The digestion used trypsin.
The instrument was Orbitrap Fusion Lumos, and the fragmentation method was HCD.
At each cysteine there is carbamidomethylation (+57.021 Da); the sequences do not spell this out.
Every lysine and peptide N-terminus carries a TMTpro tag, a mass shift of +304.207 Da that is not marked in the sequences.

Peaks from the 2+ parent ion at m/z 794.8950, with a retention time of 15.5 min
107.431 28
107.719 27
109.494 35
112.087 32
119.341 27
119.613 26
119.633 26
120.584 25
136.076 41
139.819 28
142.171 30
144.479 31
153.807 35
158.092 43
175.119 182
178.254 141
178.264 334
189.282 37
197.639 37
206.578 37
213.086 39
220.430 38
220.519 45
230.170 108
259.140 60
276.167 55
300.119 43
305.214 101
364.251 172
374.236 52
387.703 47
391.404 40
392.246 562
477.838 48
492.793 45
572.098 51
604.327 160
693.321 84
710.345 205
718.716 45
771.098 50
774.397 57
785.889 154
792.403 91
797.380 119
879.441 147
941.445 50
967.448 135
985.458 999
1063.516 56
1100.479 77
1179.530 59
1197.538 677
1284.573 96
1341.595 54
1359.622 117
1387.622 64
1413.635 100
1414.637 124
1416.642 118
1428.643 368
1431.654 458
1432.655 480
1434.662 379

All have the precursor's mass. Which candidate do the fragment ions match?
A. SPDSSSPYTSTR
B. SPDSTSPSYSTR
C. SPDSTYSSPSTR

Chosen: B (SPDSTSPSYSTR). How many b and y ions match? 7 for A, 12 for B and 9 for C.

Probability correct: 0.99
Interpreted peaks: 112.09 immonium R-NH3; 136.08 immonium Y; 158.09 y1-NH3; 175.12 y1; 213.09 int. PD; 259.14 y2-NH3; 276.17 y2; 300.12 int. PDS; 305.21 tag ion; 364.25 a1; 392.25 b1; 604.33 b3; 693.32 y6-NH3; 710.35 y6; 774.40 b5-H2O; 785.89 parent-H2O^2; 792.40 b5; 797.38 y7; 879.44 b6; 967.45 y9-H2O; 985.46 y9; 1063.52 b8; 1100.48 y10; 1179.53 y11-H2O; 1197.54 y11